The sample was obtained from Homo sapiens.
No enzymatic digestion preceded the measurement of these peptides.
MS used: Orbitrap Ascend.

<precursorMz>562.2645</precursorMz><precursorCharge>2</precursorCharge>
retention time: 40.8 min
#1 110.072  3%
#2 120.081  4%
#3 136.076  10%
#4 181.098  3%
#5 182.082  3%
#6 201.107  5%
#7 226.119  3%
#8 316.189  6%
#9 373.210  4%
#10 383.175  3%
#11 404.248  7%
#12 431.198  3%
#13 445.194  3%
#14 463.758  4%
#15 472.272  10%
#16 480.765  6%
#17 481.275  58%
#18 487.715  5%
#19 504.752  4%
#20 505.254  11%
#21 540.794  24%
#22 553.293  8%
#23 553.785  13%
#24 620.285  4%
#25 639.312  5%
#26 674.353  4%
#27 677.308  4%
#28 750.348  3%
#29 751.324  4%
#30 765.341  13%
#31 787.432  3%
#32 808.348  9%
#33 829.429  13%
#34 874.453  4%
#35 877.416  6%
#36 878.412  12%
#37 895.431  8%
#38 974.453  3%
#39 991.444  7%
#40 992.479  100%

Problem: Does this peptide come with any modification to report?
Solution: No, nothing to report.

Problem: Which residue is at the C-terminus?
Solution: Leucine or isoleucine, symbol L/I.

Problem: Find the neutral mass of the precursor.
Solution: 1122.514 Da; that is (m/z − 1.00728) times 2.

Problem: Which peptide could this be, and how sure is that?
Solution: MPQQHEGPSL
Posterior probability: 0.99

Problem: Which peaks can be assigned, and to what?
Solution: 110.072 (Imm-H), 201.107 (a2), 226.119 (internal-PQ), 316.189 (y3), 373.210 (y4), 487.715 (b9-H2O++), 620.285 (internal-PQQHE), 639.312 (y6), 677.308 (internal-PQQHEG), 750.348 (y7-NH3), 751.324 (b6), 808.348 (b7), 877.416 (y8-H2O), 878.412 (y8-NH3), 895.431 (y8), 992.479 (y9)

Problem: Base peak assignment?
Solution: The signal at m/z 992.479 corresponds to y9, namely the last 9 residues (PQQHEGPSL), charge 1+.

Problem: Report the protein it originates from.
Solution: Rabenosyn-5 (RBSN, Q9H1K0), residues 616 to 625.

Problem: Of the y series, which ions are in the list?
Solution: y3, y4, y6, y8 and y9.

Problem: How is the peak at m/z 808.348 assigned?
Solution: m/z 808.348 represents b7, namely the first 7 residues (MPQQHEG), charge 1+.